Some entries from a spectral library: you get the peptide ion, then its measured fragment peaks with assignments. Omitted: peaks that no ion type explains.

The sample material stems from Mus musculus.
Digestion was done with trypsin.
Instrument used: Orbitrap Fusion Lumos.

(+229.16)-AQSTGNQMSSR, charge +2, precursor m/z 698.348
158.093 Th / 20 "y1-NH3"
175.119 Th / 43 "y1"
230.171 Th / 100 "tag ion"
245.125 Th / 12 "y2-NH3"
273.213 Th / 23 "a1"
301.208 Th / 42 "b1"
349.182 Th / 15 "y3"
401.272 Th / 14 "a2"
429.267 Th / 21 "b2"
617.347 Th / 14 "b4"
674.367 Th / 19 "b5"
689.836 Th / 11 "precursor-NH3²⁺"
788.411 Th / 38 "b6"
916.468 Th / 26 "b7"
967.422 Th / 12 "y9"
1078.461 Th / 14 "y10-NH3"
1095.483 Th / 24 "y10"
Confidence: confident

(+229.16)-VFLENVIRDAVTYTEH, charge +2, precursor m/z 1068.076
120.081 Th / 7 "imm F"
136.076 Th / 11 "imm Y"
156.077 Th / 84 "y1"
230.171 Th / 100 "tag ion"
267.109 Th / 25 "y2-H2O"
285.120 Th / 5 "y2"
301.244 Th / 37 "a1"
329.239 Th / 43 "b1"
343.162 Th / 4 "internal ENV"
386.169 Th / 5 "y3"
448.314 Th / 7 "a2"
476.308 Th / 25 "b2"
561.398 Th / 4 "a3"
589.394 Th / 11 "b3"
658.384 Th / 5 "b9²⁺"
718.436 Th / 19 "b4"
832.478 Th / 22 "b5"
903.552 Th / 5 "a6"
931.547 Th / 20 "b6"
1044.630 Th / 7 "b7"
Confidence: confident

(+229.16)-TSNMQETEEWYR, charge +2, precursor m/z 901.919
136.076 Th / 19 "imm Y"
158.093 Th / 17 "y1-NH3"
159.092 Th / 25 "imm W"
175.119 Th / 48 "y1"
230.170 Th / 100 "tag ion"
303.223 Th / 11 "a1"
321.156 Th / 12 "y2-NH3"
331.218 Th / 12 "b1"
524.262 Th / 17 "y3"
532.294 Th / 23 "b3"
635.338 Th / 9 "a4"
653.304 Th / 12 "y4"
663.334 Th / 14 "b4"
791.393 Th / 12 "b5"
883.392 Th / 9 "y6"
920.434 Th / 18 "b6"
1150.525 Th / 8 "b8"
1472.610 Th / 8 "y11"
Confidence: confident

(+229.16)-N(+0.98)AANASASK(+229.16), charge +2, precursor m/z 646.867
230.171 Th / 100 "tag ion"
345.198 Th / 31 "b1"
376.276 Th / 22 "y1"
388.241 Th / 8 "a2"
416.235 Th / 24 "b2"
463.308 Th / 20 "y2"
487.272 Th / 14 "b3"
534.345 Th / 13 "y3"
601.315 Th / 29 "b4"
621.378 Th / 14 "y4"
637.860 Th / 6 "precursor-H2O²⁺"
644.362 Th / 6 "a5"
672.352 Th / 18 "b5"
692.416 Th / 14 "y5"
759.385 Th / 14 "b6"
806.457 Th / 12 "y6"
830.422 Th / 10 "b7"
877.498 Th / 8 "y7"
917.456 Th / 8 "b8"
948.534 Th / 14 "y8"
Confidence: confident